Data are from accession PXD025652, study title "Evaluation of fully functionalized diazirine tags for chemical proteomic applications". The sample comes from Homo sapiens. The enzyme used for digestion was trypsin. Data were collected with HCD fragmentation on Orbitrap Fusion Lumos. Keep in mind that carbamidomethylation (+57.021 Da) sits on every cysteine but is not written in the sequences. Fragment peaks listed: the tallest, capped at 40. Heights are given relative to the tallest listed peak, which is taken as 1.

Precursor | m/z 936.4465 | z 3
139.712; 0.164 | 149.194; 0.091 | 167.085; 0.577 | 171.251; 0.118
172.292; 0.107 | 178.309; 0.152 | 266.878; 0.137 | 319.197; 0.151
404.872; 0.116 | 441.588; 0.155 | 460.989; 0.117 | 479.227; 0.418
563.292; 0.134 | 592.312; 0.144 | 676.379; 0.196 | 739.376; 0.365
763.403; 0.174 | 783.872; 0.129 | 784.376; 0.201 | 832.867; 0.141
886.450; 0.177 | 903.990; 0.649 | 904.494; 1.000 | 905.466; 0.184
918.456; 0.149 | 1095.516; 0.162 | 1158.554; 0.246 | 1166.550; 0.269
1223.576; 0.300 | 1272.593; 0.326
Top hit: HTGPGILSM[Oxidation]ANAGPNTNGSQFFICTAK (0.99)
Error: +0.4 ppm
Matched intensity: 47%
Cleavages seen: 13 of 26
Precursor neutral mass: 2806.318 Da
Order taken from the database: H1-I6, M9-N11, P14-T16, G18-Q20, T25-K27
Ions assigned: 319.197 y(3) | 479.227 y(4) | 563.292 b(6) | 592.312 y(5) | 676.379 b(7) | 739.376 y(6) | 763.403 b(8) | 783.872 y(14)-H2O 2+ | 784.376 y(14)-NH3 2+ | 886.450 y(7) | 1095.516 b(11) | 1158.554 y(10) | 1166.550 b(12) | 1223.576 b(13) | 1272.593 y(11)